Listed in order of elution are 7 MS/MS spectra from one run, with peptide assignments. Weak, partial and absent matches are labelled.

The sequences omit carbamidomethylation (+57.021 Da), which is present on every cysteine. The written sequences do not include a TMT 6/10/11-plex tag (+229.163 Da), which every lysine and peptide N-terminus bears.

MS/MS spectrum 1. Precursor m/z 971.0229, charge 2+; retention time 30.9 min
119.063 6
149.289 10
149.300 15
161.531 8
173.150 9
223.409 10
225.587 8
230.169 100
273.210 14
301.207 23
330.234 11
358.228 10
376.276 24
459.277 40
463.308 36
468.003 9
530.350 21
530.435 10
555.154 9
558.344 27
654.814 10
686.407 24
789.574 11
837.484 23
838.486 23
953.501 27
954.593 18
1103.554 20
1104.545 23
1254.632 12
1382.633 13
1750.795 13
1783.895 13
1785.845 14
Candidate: AGTVQSTNDSSSLSK at M+1 (prob. 99%)
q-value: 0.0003 | Protein's organism: Mus musculus | Neutral mass: 1940.031 Da (M+1 peak) | Stretches of unproven order: S6-D9, S10-L13
Fragment ions:
119.063 6 n/a
149.289 10 n/a
149.300 15 n/a
161.531 8 n/a
173.150 9 n/a
223.409 10 n/a
225.587 8 n/a
230.169 100 whole tag
273.210 14 a1
301.207 23 b1
330.234 11 a2
358.228 10 b2
376.276 24 y1
459.277 40 b3
463.308 36 y2
468.003 9 n/a
530.350 21 a4
530.435 10 n/a
555.154 9 n/a
558.344 27 b4
654.814 10 n/a
686.407 24 b5
789.574 11 n/a
837.484 23 y6
838.486 23 y6 M+1
953.501 27 n/a
954.593 18 n/a
1103.554 20 b9
1104.545 23 n/a
1254.632 12 y10
1382.633 13 n/a
1750.795 13 n/a
1783.895 13 n/a
1785.845 14 n/a

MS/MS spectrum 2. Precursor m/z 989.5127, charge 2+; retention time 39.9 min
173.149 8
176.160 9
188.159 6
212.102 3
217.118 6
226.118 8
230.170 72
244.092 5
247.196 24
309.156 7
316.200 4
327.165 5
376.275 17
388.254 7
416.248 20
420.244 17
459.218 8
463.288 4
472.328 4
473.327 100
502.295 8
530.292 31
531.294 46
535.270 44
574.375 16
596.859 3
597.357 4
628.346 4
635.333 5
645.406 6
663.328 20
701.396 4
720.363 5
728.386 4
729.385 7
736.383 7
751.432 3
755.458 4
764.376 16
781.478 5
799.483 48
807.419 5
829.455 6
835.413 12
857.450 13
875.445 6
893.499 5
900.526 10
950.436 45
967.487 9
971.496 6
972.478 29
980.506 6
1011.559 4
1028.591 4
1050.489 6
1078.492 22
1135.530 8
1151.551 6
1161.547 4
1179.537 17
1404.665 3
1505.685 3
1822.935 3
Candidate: W[Trp->Kynurenin]DQTADQTPGATPK (prob. 90%)
Precursor mass error: -5.1 ppm | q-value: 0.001 | Neutral mass: 1977.011 Da | Stretches of unproven order: P9-G10
Fragment ions:
173.149 8 n/a
176.160 9 n/a
188.159 6 n/a
212.102 3 n/a
217.118 6 n/a
226.118 8 int PGA
230.170 72 whole tag
244.092 5 int DQ
247.196 24 n/a
309.156 7 int QTP-H2O
316.200 4 n/a
327.165 5 int QTP
376.275 17 y1
388.254 7 n/a
416.248 20 n/a
420.244 17 b1
459.218 8 n/a
463.288 4 n/a
472.328 4 n/a
473.327 100 y2
502.295 8 n/a
530.292 31 n/a
531.294 46 n/a
535.270 44 b2
574.375 16 y3
596.859 3 n/a
597.357 4 n/a
628.346 4 n/a
635.333 5 a3
645.406 6 y4
663.328 20 b3
701.396 4 n/a
720.363 5 n/a
728.386 4 n/a
729.385 7 n/a
736.383 7 a4
751.432 3 n/a
755.458 4 n/a
764.376 16 b4
781.478 5 y6-H2O
799.483 48 y6
807.419 5 a5
829.455 6 n/a
835.413 12 b5
857.450 13 n/a
875.445 6 n/a
893.499 5 n/a
900.526 10 y7
950.436 45 b6
967.487 9 n/a
971.496 6 n/a
972.478 29 n/a
980.506 6 prec-H2O++
1011.559 4 y8-NH3
1028.591 4 y8
1050.489 6 n/a
1078.492 22 b7
1135.530 8 n/a
1151.551 6 a8
1161.547 4 n/a
1179.537 17 b8
1404.665 3 b11
1505.685 3 n/a
1822.935 3 n/a

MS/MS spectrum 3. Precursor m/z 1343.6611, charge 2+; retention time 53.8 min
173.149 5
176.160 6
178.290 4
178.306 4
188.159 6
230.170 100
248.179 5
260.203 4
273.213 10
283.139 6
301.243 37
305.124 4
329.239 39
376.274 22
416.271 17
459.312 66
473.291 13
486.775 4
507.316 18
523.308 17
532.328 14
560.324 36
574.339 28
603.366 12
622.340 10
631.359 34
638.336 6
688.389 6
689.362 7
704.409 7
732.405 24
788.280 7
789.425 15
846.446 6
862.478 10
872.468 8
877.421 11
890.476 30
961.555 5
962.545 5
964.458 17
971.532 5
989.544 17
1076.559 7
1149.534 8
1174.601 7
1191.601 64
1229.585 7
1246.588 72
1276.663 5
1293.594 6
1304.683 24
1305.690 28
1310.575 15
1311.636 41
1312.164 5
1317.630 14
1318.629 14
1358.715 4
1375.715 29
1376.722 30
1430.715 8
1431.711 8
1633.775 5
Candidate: VSGSATGTVSDLAPGQSGMDDM[Oxidation]K at M+1 (prob. 50%); or VSGSATGTVSDLAPGQSGM[Oxidation]DDMK at M+1 (prob. 30%); or VSGSATGTVSDLAP[Oxidation]GQSGMDDMK at M+1 (prob. 15%)
The site of the modification is ambiguous.
Neutral mass: 2685.308 Da (M+1 peak)
Fragment ions, assuming the first:
173.149 5 n/a
176.160 6 n/a
178.290 4 n/a
178.306 4 n/a
188.159 6 n/a
230.170 100 whole tag
248.179 5 n/a
260.203 4 n/a
273.213 10 n/a
283.139 6 int PGQ
301.243 37 a1
305.124 4 n/a
329.239 39 b1
376.274 22 y1
416.271 17 b2
459.312 66 y2-CH4SO
473.291 13 b3
486.775 4 n/a
507.316 18 n/a
523.308 17 y2
532.328 14 a4
560.324 36 b4
574.339 28 y3-CH4SO
603.366 12 a5
622.340 10 n/a
631.359 34 b5
638.336 6 y3
688.389 6 n/a
689.362 7 y4-CH4SO
704.409 7 a6
732.405 24 b6
788.280 7 n/a
789.425 15 b7
846.446 6 n/a
862.478 10 a8
872.468 8 b8-H2O
877.421 11 y6-CH4SO
890.476 30 b8
961.555 5 n/a
962.545 5 n/a
964.458 17 y7-CH4SO
971.532 5 b9-H2O
989.544 17 b9
1076.559 7 n/a
1149.534 8 y9-CH4SO
1174.601 7 n/a
1191.601 64 b11
1229.585 7 n/a
1246.588 72 y10-CH4SO
1276.663 5 n/a
1293.594 6 n/a
1304.683 24 b12
1305.690 28 b12 M+1
1310.575 15 y10
1311.636 41 n/a
1312.164 5 n/a
1317.630 14 y11-CH4SO
1318.629 14 y11-CH4SO M+1
1358.715 4 n/a
1375.715 29 b13
1376.722 30 b13 M+1
1430.715 8 y12-CH4SO
1431.711 8 y12-CH4SO M+1
1633.775 5 n/a

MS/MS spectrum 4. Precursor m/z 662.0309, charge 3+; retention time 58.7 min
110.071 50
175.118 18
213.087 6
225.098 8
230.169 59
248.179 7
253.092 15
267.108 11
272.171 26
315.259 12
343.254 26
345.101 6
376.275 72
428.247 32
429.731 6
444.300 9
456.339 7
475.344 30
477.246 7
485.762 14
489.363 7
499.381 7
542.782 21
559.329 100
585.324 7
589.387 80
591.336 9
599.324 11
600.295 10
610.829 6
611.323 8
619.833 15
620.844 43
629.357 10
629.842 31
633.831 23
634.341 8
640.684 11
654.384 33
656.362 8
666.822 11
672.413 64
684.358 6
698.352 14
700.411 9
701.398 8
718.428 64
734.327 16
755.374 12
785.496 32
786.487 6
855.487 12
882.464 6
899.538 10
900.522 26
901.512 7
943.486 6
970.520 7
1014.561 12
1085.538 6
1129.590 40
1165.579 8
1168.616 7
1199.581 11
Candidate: LTDIIN[Deamidated]NDHENVK (prob. 60%); or LTDIINN[Deamidated]DHENVK (prob. 40%)
The site of the modification is ambiguous.
Neutral mass: 1983.071 Da
Fragment ions, assuming the first:
110.071 50 immonium H
175.118 18 n/a
213.087 6 n/a
225.098 8 int DH-CO
230.169 59 whole tag
248.179 7 n/a
253.092 15 int DH
267.108 11 int HE
272.171 26 n/a
315.259 12 a1
343.254 26 b1
345.101 6 int N[Deamidated]ND
376.275 72 y1
428.247 32 y5++
429.731 6 n/a
444.300 9 b2
456.339 7 n/a
475.344 30 y2
477.246 7 y6-NH3++
485.762 14 y6++
489.363 7 n/a
499.381 7 n/a
542.782 21 y7++
559.329 100 b3
585.324 7 n/a
589.387 80 y3
591.336 9 n/a
599.324 11 n/a
600.295 10 y8++
610.829 6 n/a
611.323 8 n/a
619.833 15 n/a
620.844 43 n/a
629.357 10 n/a
629.842 31 n/a
633.831 23 b9++
634.341 8 n/a
640.684 11 n/a
654.384 33 n/a
656.362 8 n/a
666.822 11 n/a
672.413 64 b4
684.358 6 n/a
698.352 14 b10++
700.411 9 n/a
701.398 8 y4-NH3
718.428 64 y4
734.327 16 n/a
755.374 12 b11++
785.496 32 b5
786.487 6 n/a
855.487 12 y5
882.464 6 n/a
899.538 10 n/a
900.522 26 b6
901.512 7 n/a
943.486 6 n/a
970.520 7 y6
1014.561 12 b7
1085.538 6 n/a
1129.590 40 b8
1165.579 8 n/a
1168.616 7 n/a
1199.581 11 y8

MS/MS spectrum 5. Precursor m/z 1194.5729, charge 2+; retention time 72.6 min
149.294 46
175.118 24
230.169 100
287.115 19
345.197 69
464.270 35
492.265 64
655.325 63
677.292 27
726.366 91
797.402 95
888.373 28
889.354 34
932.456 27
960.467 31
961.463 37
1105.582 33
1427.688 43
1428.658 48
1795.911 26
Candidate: DFYAAYPLTEVPNGSNEDR at M+1 (prob. 90%); or DFYAAYPLTEVPN[Deamidated]GSNEDR (prob. 5%)
Deamidation and a 13C precursor both add about 1 Da.
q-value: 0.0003 | Neutral mass: 2387.131 Da (M+1 peak) | Stretches of unproven order: P7-V11, P12-N13, G14-D18
Fragment ions, assuming the first:
149.294 46 n/a
175.118 24 y1
230.169 100 whole tag
287.115 19 n/a
345.197 69 b1
464.270 35 a2
492.265 64 b2
655.325 63 b3
677.292 27 y6
726.366 91 b4
797.402 95 b5
888.373 28 y8
889.354 34 n/a
932.456 27 n/a
960.467 31 b6
961.463 37 b6 M+1
1105.582 33 n/a
1427.688 43 y13
1428.658 48 n/a
1795.911 26 n/a

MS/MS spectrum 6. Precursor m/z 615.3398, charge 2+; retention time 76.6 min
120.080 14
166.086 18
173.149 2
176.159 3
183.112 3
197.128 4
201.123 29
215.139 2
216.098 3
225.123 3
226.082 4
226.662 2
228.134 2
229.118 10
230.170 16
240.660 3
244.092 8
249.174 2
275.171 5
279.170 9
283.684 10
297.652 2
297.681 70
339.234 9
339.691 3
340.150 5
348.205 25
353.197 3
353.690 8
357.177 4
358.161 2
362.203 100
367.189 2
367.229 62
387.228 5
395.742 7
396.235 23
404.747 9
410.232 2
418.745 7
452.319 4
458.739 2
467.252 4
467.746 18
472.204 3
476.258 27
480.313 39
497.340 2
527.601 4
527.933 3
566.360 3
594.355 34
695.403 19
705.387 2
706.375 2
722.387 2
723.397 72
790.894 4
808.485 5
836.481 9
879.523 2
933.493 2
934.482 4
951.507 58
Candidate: HLNEIDLF (prob. 99%)
Precursor mass error: -0.4 ppm | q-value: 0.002 | Neutral mass: 1228.665 Da | Specificity: one end was not made by the enzyme | Stretches of unproven order: none
Fragment ions:
120.080 14 immonium F
166.086 18 y1
173.149 2 n/a
176.159 3 n/a
183.112 3 n/a
197.128 4 n/a
201.123 29 int ID-CO
215.139 2 n/a
216.098 3 int NE-CO
225.123 3 n/a
226.082 4 int NE-H2O
226.662 2 n/a
228.134 2 int LN
229.118 10 int ID
230.170 16 whole tag
240.660 3 n/a
244.092 8 int NE
249.174 2 n/a
275.171 5 n/a
279.170 9 y2
283.684 10 n/a
297.652 2 n/a
297.681 70 n/a
339.234 9 a1
339.691 3 n/a
340.150 5 int EID-H2O
348.205 25 n/a
353.197 3 b4-H2O++
353.690 8 b4-NH3++
357.177 4 int LNE
358.161 2 int EID
362.203 100 b4++
367.189 2 n/a
367.229 62 b1
387.228 5 n/a
395.742 7 n/a
396.235 23 n/a
404.747 9 n/a
410.232 2 b5-NH3++
418.745 7 b5++
452.319 4 a2
458.739 2 n/a
467.252 4 b6-H2O++
467.746 18 b6-NH3++
472.204 3 int NEID
476.258 27 b6++
480.313 39 b2
497.340 2 n/a
527.601 4 n/a
527.933 3 n/a
566.360 3 a3
594.355 34 b3
695.403 19 a4
705.387 2 b4-H2O
706.375 2 b4-NH3
722.387 2 n/a
723.397 72 b4
790.894 4 n/a
808.485 5 a5
836.481 9 b5
879.523 2 n/a
933.493 2 b6-H2O
934.482 4 b6-NH3
951.507 58 b6

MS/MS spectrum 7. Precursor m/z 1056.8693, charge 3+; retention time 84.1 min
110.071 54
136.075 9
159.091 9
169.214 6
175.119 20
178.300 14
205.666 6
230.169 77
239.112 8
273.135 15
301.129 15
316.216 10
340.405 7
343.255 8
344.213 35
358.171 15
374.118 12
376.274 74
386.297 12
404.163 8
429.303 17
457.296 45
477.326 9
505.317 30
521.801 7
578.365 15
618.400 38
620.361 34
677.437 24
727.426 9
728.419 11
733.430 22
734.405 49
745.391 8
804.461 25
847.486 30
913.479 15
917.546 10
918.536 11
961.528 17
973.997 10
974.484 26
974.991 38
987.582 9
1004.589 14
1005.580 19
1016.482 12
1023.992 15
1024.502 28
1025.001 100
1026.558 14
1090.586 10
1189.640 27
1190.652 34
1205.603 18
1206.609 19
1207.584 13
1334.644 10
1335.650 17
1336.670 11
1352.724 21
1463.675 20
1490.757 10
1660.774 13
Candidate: NIYNLNEDEELTHYGQSLADIEK at M+2 (prob. 99%)
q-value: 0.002 | Protein's organism: Mus musculus | Neutral mass: 3167.586 Da (M+2 peak) | Stretches of unproven order: L11-T12, G15-Q16
Fragment ions:
110.071 54 immonium H
136.075 9 immonium Y
159.091 9 n/a
169.214 6 n/a
175.119 20 n/a
178.300 14 n/a
205.666 6 n/a
230.169 77 whole tag
239.112 8 int TH
273.135 15 int HY-CO
301.129 15 int HY
316.216 10 a1
340.405 7 n/a
343.255 8 n/a
344.213 35 b1
358.171 15 n/a
374.118 12 int EDE
376.274 74 y1
386.297 12 n/a
404.163 8 n/a
429.303 17 a2
457.296 45 b2
477.326 9 n/a
505.317 30 y2
521.801 7 n/a
578.365 15 n/a
618.400 38 y3
620.361 34 b3
677.437 24 n/a
727.426 9 n/a
728.419 11 n/a
733.430 22 y4
734.405 49 b4
745.391 8 y11++
804.461 25 y5
847.486 30 b5
913.479 15 n/a
917.546 10 y6
918.536 11 n/a
961.528 17 b6
973.997 10 n/a
974.484 26 n/a
974.991 38 n/a
987.582 9 n/a
1004.589 14 y7
1005.580 19 n/a
1016.482 12 n/a
1023.992 15 n/a
1024.502 28 n/a
1025.001 100 n/a
1026.558 14 n/a
1090.586 10 b7
1189.640 27 y9
1190.652 34 y9 M+1
1205.603 18 b8
1206.609 19 b8 M+1
1207.584 13 n/a
1334.644 10 b9
1335.650 17 b9 M+1
1336.670 11 n/a
1352.724 21 y10
1463.675 20 b10
1490.757 10 n/a
1660.774 13 b12-NH3

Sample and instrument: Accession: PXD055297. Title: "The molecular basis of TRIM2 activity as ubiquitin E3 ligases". The study covers Homo sapiens and Mus musculus. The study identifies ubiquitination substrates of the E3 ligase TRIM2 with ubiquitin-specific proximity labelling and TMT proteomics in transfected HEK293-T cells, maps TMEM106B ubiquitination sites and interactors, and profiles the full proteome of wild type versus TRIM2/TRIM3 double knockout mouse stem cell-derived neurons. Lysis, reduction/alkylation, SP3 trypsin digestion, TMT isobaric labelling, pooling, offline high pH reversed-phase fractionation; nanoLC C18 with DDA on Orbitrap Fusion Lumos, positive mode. Experimental condition: method: TMT isobaric labelling, high pH reversed-phase fractionation, nanoLC-MS/MS DDA; fraction: fraction 10. The peptides come from proteins digested with trypsin. Note that fragmentation was by HCD.